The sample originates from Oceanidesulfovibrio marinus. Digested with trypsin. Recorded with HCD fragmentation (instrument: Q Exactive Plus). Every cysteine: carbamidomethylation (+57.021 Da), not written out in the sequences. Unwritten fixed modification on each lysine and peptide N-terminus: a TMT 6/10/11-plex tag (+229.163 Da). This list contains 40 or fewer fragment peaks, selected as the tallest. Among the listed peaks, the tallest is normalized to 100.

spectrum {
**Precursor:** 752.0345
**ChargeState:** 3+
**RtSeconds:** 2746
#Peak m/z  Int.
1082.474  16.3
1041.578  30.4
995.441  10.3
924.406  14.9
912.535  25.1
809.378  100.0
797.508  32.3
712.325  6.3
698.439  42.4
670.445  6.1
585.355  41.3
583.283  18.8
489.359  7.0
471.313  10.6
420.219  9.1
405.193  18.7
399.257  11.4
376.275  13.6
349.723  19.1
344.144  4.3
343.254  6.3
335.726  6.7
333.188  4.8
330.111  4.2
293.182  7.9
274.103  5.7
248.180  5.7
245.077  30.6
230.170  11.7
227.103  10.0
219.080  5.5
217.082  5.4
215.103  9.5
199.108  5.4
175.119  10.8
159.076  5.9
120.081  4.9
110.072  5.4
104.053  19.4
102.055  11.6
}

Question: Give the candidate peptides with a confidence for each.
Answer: LQNLVDEMSADPEYSGTR
ID confidence: 0.99

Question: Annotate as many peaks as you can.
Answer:
  809.378 y7
  698.439 b4
  585.355 b3
  797.508 b5
  245.077 internal DE
  1041.578 b7
  912.535 b6
  104.053 imm M
  583.283 y5
  405.193 y7(2+)
  1082.474 y10
  924.406 y8
  230.170 cleaved tag
  102.055 imm E
  175.119 y1
  471.313 b2
  995.441 y9
  227.103 internal PE
  215.103 internal VD
  420.219 y4
  712.325 y6
  343.254 b1
  670.445 a4
  159.076 internal SA
  274.103 internal SAD
  219.080 internal MS
  199.108 internal PE-CO
  217.082 internal DE-CO
  333.188 y3
  344.144 internal VDE